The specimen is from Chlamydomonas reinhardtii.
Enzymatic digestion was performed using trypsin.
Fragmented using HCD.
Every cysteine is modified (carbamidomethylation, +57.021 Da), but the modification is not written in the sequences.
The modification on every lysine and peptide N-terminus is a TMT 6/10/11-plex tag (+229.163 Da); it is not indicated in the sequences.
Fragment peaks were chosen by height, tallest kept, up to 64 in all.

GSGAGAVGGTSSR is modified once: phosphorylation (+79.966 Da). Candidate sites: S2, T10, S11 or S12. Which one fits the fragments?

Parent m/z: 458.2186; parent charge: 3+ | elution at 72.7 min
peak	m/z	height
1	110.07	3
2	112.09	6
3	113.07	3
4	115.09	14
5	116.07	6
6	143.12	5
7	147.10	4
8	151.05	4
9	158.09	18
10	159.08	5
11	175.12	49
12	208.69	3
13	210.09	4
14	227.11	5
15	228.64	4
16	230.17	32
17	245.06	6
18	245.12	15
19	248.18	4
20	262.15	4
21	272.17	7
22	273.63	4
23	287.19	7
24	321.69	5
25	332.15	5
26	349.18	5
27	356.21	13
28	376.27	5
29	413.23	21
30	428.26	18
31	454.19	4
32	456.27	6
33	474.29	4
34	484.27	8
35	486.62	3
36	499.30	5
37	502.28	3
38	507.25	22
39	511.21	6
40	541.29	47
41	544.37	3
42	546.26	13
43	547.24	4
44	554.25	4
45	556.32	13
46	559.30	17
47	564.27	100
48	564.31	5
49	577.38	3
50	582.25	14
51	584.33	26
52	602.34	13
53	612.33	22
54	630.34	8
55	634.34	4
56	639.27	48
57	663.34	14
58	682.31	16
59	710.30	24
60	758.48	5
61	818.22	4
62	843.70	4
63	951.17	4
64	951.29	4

S2 accounts for y_6 at 564.27, b_5 at 639.27 and b_6 at 710.30, which T10 cannot do. Compatible with y_6 at 564.27, b_5 at 639.27 and b_6 at 710.30: S2. Not compatible: S11. y_6 at 564.27, b_5 at 639.27 and b_6 at 710.30 can be explained by S2 but not by S12. The position is S2, as in GS(ph)GAGAVGGTSSR.

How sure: 99%
Peak annotations:
imm(R-NH3) 112.09
y_1-NH3 158.09
int GT 159.08
y_1 175.12
whole tag 230.17
y_2-NH3 245.12
y_2 262.15
y_6-H2O++ 273.63
b_1 287.19
y_3-NH3 332.15
y_3 349.18
b_2-H3PO4 356.21
b_3-H3PO4 413.23
b_2 454.19
b_4-H3PO4 484.27
y_5 507.25
b_3 511.21
b_5-H3PO4 541.29
y_6-H2O 546.26
y_6-NH3 547.24
a_4 554.25
y_6 564.27
b_4 582.25
b_6-H3PO4 612.33
b_5 639.27
y_7 663.34
a_6 682.31
b_6 710.30